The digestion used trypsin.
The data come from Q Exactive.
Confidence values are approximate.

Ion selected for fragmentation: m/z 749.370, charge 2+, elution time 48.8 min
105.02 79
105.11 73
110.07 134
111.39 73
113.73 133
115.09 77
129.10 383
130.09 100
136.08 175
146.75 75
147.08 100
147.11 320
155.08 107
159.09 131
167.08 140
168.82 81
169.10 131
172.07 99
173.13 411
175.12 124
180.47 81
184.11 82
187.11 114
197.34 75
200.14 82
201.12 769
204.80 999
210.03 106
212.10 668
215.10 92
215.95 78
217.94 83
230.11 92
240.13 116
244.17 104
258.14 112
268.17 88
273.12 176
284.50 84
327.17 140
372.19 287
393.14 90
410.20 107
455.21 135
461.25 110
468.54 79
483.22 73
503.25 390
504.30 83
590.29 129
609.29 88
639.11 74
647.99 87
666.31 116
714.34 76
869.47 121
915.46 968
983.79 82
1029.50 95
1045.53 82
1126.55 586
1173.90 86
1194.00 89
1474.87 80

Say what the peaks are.
147.11 y1 +K | 461.25 y3 +WQ | 590.29 y4 +E | 915.46 y7 +PEV | 1029.50 y8 +N | 1126.55 y9 +P | 201.12 b2 +VT | 258.14 b3 +G | 372.19 b4 +N | 129.10 y1-H2O | 130.09 y1-NH3 | 240.13 b3-H2O | 173.13 a2 | 273.12 int. TGN | 455.21 int. PEVE | 666.31 int. PNPEVE | 159.09 immonium W

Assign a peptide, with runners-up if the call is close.
1) VTGNPNPEVEWQK: 0.99

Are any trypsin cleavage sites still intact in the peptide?
No.

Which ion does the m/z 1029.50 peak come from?
The peak at m/z 1029.50 is the ion y8, which here means the last 8 residues (NPEVEWQK), charge 1+.

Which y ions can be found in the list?
y1, y3, y4, y7, y8 and y9.